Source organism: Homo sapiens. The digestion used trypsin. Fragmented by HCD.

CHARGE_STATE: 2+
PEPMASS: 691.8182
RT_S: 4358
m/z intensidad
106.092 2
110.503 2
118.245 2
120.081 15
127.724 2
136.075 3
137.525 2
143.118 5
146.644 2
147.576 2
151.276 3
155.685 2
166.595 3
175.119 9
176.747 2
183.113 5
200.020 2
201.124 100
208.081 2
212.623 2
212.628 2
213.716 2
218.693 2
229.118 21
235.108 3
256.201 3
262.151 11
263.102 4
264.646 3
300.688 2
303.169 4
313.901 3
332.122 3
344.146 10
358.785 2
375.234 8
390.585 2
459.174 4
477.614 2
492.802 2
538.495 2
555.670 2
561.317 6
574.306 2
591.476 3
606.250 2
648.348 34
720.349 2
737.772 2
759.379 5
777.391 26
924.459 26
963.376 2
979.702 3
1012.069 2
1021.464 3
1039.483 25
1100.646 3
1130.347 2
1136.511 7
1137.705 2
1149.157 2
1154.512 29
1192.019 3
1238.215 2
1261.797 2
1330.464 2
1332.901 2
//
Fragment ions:
175.119  y1+
262.151  y2+
375.234  y3+
561.317  y4+
648.348  y5+
777.391  y6+
924.459  y7+
1039.483  y8+
1154.512  y9+
229.118  b2+
344.146  b3+
459.174  b4+
759.379  y6-H2O+
1136.511  y9-H2O+
201.124  a2+
235.108  internal DF-CO
263.102  internal DF
120.081  imm(F)
Best match: DLDDFQ(deam)SWLSR
Conf.: 99%
Formula: C61H87N15O22
Theoretical neutral mass: 1381.6150 Da
Error: +4.9 ppm
Organism: Homo sapiens
Precursor neutral mass: 1381.622 Da
Order not fixed by the main ion series: D1-L2